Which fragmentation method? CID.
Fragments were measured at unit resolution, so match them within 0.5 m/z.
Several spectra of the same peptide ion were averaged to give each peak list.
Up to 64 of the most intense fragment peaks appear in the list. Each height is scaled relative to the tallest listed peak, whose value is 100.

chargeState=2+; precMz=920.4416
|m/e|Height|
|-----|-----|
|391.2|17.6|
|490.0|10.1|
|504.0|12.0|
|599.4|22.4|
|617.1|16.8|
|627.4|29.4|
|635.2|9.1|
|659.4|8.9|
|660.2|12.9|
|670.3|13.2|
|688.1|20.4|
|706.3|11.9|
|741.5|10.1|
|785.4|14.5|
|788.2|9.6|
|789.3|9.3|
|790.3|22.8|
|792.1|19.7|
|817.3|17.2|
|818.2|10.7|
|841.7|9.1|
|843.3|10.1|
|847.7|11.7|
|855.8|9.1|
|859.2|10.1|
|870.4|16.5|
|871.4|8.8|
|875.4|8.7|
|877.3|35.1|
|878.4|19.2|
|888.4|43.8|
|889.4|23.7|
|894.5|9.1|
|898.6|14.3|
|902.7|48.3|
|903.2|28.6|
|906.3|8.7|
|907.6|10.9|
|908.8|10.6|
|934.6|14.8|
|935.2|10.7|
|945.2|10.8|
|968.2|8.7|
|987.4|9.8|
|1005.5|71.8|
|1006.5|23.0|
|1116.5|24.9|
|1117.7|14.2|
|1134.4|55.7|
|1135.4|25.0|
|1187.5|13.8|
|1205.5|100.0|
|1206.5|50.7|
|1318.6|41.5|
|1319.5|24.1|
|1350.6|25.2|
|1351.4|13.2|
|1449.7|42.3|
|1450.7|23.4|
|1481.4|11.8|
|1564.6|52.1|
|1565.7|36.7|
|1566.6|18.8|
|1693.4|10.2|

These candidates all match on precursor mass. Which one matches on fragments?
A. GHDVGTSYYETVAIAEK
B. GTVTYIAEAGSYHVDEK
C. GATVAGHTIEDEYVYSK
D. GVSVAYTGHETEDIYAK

Which one? B, GTVTYIAEAGSYHVDEK. b and y ion matches: 5 for A, 23 for B, 5 for C and 3 for D.

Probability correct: 99%
Assignments:
* 391.2 = y3
* 490.0 = y4
* 627.4 = y5
* 790.3 = y6
* 877.3 = y7
* 934.6 = y8
* 1005.5 = y9
* 1134.4 = y10
* 1205.5 = y11
* 1318.6 = y12
* 741.5 = y13^2+
* 792.1 = y14^2+
* 841.7 = y15^2+
* 635.2 = b6
* 706.3 = b7
* 906.3 = b9
* 1350.6 = b13
* 1449.7 = b14
* 1564.6 = b15
* 987.4 = y9-H2O
* 1116.5 = y10-H2O
* 1187.5 = y11-H2O
* 817.3 = b8-H2O
* 888.4 = b9-H2O
* 818.2 = b8-H2O M+1
* 878.4 = y7 M+1
* 889.4 = b9-H2O M+1
* 1006.5 = y9 M+1
* 1117.7 = y10-H2O M+1
* 1135.4 = y10 M+1
* 1206.5 = y11 M+1
* 1319.5 = y12 M+1
* 1351.4 = b13 M+1
* 1450.7 = b14 M+1
* 1565.7 = b15 M+1